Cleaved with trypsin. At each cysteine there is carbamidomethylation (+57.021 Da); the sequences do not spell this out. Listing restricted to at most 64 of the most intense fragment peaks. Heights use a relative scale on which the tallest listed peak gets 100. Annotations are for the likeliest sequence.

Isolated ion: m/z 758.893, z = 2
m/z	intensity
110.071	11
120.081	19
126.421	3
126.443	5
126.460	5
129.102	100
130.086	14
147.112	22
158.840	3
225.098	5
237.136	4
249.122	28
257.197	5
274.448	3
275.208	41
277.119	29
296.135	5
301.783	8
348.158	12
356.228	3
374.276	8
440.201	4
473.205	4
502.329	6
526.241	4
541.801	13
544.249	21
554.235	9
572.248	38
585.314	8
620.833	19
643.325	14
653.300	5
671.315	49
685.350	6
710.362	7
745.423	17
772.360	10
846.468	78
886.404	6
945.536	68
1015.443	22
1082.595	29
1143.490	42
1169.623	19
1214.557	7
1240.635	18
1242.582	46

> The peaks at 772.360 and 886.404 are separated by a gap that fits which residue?
It works out to 114.044, which fits asparagine (N) (residue mass 114.043).

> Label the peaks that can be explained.
147.112 y1, 275.208 y2, 374.276 y3, 502.329 y4, 745.423 y6, 846.468 y7, 945.536 y8, 1082.595 y9, 541.801 y9^2, 1169.623 y10, 585.314 y10^2, 620.833 y11^2, 685.350 y12^2, 277.119 b2, 348.158 b3, 572.248 b5, 671.315 b6, 772.360 b7, 886.404 b8, 1015.443 b9, 1143.490 b10, 1242.582 b11, 129.102 y1-H2O, 130.086 y1-NH3, 257.197 y2-H2O, 554.235 b5-H2O, 653.300 b6-H2O, 249.122 a2, 544.249 a5, 225.098 internal-SH, 237.136 internal-HV, 296.135 internal-ASH, 356.228 internal-QVK, 110.071 imm. H, 120.081 imm. F

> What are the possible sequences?
1. FEASHVTNEQVKK, firm, 99%

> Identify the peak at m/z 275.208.
m/z 275.208 is identified as y2, representing the last 2 residues (KK), charge 1+.

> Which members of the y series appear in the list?
y1, y2, y3, y4, y6, y7, y8, y9, y10, y11 and y12.

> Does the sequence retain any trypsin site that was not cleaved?
1 altogether: after K12.

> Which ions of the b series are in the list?
b2, b3, b5, b6, b7, b8, b9, b10 and b11.